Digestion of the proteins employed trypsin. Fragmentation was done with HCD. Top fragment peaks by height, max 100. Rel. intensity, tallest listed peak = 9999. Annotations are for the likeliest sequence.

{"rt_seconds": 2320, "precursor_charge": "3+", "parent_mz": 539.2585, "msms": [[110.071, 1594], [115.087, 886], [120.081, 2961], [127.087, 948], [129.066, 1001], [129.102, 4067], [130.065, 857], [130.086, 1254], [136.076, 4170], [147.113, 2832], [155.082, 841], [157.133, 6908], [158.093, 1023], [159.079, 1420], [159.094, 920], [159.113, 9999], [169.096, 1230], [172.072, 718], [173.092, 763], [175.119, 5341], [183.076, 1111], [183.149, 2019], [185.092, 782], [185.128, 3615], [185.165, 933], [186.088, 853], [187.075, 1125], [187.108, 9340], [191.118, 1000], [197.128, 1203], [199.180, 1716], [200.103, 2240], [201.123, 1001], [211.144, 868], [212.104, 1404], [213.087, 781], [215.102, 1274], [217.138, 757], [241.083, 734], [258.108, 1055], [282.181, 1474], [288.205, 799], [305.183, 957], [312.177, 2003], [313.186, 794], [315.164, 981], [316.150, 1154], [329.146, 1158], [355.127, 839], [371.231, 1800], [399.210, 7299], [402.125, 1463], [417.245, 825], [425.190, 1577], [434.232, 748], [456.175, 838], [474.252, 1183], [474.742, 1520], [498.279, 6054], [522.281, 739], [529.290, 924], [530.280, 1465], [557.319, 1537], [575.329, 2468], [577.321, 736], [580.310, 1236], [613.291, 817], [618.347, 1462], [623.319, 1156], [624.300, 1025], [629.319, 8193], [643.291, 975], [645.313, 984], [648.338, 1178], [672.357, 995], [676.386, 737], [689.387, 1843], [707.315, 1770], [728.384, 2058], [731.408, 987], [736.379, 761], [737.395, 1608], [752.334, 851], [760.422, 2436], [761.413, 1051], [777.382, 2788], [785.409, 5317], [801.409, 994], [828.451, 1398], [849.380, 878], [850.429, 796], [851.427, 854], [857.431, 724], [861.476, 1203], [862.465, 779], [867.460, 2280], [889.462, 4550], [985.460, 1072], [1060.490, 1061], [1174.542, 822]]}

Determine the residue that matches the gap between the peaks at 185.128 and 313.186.
Gap 128.058: glutamine (Q), residue mass 128.059.

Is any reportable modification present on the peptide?
Yes, this peptide carries dioxidation on W7.

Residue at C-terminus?
Arginine, i.e. R.

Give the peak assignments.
{"175.119": "y1", "312.177": "y2", "399.210": "y3", "498.279": "y4", "629.319": "y5", "315.164": "y5²⁺", "728.384": "y6", "785.409": "y7", "1060.490": "y9", "1174.542": "y10", "185.128": "b2", "313.186": "b3", "613.291": "b6", "158.093": "y1-NH3", "985.460": "y8-H2O", "643.291": "y11-H2O²⁺", "707.315": "y12-H2O²⁺", "157.133": "a2", "329.146": "internal-AQE", "110.071": "imm. H", "159.094": "imm. W"}

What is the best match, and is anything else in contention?
LAQENGW[Dioxidation]GVMVSHR [fairly confident, 90%]

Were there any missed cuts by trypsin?
None.